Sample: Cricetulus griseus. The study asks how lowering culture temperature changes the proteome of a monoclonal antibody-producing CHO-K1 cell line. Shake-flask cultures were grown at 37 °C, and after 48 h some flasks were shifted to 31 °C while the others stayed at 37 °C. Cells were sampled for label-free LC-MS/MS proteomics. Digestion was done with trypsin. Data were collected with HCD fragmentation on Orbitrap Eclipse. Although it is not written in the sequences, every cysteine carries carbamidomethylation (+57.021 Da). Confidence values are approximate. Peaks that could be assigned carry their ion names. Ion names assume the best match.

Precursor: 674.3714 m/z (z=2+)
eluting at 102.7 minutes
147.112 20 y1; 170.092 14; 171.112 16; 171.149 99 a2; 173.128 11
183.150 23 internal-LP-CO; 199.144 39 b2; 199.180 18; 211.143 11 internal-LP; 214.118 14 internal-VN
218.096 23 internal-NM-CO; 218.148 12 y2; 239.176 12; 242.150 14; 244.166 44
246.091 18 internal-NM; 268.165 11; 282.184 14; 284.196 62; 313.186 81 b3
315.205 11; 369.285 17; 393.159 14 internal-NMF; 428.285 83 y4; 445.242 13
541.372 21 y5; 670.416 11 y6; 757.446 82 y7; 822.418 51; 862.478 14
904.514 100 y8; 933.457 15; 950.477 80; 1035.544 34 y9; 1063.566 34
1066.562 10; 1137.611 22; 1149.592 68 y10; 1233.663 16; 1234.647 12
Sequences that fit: {"VVNMFSELPLAK": 0.99}
Explained intensity: 60%
Backbone bonds with an ion: 9 of 11
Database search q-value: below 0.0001
Species: Cricetulus griseus
Order not fixed by the main ion series: P9-L10
Looks chimeric with: IGLIQFCLSAPK (2+, m/z 673.88): 171.112 b2; 244.166 y2; 284.196 b3; 315.205 y3; 822.418 y7; 950.477 y8; 1233.663 y11